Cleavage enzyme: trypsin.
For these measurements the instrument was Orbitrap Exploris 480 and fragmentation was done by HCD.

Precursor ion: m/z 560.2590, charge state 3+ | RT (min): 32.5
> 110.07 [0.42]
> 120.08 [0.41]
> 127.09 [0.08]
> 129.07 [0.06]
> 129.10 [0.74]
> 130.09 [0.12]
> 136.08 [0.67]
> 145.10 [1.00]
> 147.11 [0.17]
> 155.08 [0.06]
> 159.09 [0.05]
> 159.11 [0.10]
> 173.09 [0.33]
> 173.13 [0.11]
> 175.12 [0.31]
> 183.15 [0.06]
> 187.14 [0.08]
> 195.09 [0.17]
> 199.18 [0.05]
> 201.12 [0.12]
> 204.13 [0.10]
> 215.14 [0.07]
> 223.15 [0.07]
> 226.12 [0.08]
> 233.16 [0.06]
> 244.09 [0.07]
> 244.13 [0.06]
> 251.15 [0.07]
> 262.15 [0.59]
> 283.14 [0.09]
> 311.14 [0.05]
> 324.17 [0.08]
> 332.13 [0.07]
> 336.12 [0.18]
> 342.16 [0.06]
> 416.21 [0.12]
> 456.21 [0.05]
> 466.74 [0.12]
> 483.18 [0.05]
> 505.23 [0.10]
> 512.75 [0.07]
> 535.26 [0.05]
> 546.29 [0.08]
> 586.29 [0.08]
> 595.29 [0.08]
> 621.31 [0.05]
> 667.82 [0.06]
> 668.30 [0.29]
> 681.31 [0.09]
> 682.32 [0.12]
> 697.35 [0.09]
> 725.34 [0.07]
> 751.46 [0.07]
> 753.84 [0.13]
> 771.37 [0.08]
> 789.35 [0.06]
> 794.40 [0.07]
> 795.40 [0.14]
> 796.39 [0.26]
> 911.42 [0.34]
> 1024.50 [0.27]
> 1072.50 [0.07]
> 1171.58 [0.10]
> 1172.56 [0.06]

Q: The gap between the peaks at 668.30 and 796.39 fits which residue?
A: The spacing comes out at 128.09. That corresponds to lysine (K), residue mass 128.09.

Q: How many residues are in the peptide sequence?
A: 14 residues long.

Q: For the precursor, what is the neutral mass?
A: In daltons, 1677.755, from (m/z − 1.00728) × 3.

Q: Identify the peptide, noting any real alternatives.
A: TAGDYFLDKYQDSR (0.99)

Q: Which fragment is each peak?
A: 120.08 -> imm. F, 129.07 -> int AG, 136.08 -> imm. Y, 145.10 -> a2, 155.08 -> b2-18, 173.09 -> b2, 175.12 -> y1, 244.09 -> int QD, 244.13 -> int DK, 262.15 -> y2, 283.14 -> int YF-28, 311.14 -> int YF, 336.12 -> int GDY, 456.21 -> y7^2, 483.18 -> int GDYF, 505.23 -> y4, 512.75 -> y8^2, 586.29 -> y9^2, 667.82 -> y10^2, 668.30 -> y5, 725.34 -> y11^2, 753.84 -> y12^2, 789.35 -> y13^2, 796.39 -> y6, 911.42 -> y7, 1024.50 -> y8, 1171.58 -> y9

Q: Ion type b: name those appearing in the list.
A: b2.